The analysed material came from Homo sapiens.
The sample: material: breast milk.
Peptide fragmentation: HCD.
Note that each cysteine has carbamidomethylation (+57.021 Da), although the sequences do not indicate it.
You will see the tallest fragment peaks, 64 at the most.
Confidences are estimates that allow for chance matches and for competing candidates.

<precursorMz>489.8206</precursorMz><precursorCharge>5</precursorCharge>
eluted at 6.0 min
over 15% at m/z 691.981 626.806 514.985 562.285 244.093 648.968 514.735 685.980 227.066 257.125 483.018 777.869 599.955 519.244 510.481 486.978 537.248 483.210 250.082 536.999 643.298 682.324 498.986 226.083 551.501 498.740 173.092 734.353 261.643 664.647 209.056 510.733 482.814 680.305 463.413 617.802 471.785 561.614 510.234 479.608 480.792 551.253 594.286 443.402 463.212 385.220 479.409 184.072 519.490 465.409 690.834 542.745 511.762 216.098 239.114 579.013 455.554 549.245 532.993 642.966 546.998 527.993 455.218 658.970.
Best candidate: DQGAEM[Oxidation]DKSSQETQRSEHKTH
Match confidence: 0.99
Close rivals: none
Modified residues: oxidation on M6
Formula: C95H153N33O41S
Mass error: +1.8 ppm
Explained intensity: 42%
Source protein: Perilipin-2 (PLIN2, Q99541)
Location: 417-437
Neutral mass: 2444.067 Da
Residues the ladder does not order: D1-Q2, G3-A4, Q14-E17, T20-H21
Assigned peaks:
y2 257.125
y3 385.220
y4^2+ 261.643
y8^2+ 511.762
y9^2+ 562.285
y10^2+ 626.806
y11^2+ 690.834
y12^2+ 734.353
y13^2+ 777.869
y14^3+ 561.614
y15^3+ 599.955
y16^3+ 648.968
y17^3+ 691.981
b2 244.093
y2-H2O 239.114
y10-H2O^2+ 617.802
y11-NH3^2+ 682.324
b2-H2O 226.083
b2-NH3 227.066
a2 216.098